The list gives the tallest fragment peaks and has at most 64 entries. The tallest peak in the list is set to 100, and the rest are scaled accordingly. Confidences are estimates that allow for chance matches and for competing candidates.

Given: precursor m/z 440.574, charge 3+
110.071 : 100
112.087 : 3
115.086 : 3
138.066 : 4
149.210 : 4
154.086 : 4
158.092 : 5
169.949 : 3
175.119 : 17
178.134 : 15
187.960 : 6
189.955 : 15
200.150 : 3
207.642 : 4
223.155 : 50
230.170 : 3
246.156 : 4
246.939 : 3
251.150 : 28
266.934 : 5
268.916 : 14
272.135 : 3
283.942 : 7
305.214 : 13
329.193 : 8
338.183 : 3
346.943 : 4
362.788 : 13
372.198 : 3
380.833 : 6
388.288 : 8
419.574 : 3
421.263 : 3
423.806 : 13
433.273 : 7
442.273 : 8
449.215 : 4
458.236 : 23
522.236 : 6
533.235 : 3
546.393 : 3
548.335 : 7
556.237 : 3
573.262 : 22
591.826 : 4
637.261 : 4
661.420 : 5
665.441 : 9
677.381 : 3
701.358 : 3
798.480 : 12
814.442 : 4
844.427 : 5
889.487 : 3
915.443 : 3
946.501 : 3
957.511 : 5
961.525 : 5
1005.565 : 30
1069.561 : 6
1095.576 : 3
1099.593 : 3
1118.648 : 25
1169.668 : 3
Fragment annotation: 110.071 [immonium H], 112.087 [immonium R-17], 158.092 [y(1)-17], 175.119 [y(1)], 223.155 [a(2)], 246.156 [y(2)], 251.150 [b(2)], 305.214 [cleaved tag], 329.193 [y(3)-64], 458.236 [y(4)-64], 522.236 [y(4)], 546.393 [internal LK[TMTpro]], 548.335 [internal K[TMTpro]D], 573.262 [y(5)-64], 591.826 [y(7)^2], 637.261 [y(5)], 661.420 [internal LK[TMTpro]D], 665.441 [b(3)-18], 677.381 [internal K[TMTpro]DE], 798.480 [b(4)], 1005.565 [y(6)-64], 1069.561 [y(6)], 1118.648 [y(7)-64]
ID: HLK[TMTpro]DEM[Oxidation]AR (secure, 99%)
Modified residues: a TMTpro tag on K3 and oxidation on M6
Molecular formula: C49[13C]7H95N15[15N]2O17S
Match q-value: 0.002
Species: Mus musculus

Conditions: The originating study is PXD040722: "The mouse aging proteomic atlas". Sample organism: Mus musculus. Recorded for this sample: strain: C57BL/6J; genotype: wild type; mixed in run: ages 6, 15, 24 and 30 months. Proteolytic enzyme: trypsin. Analysis was carried out on Orbitrap Fusion Lumos.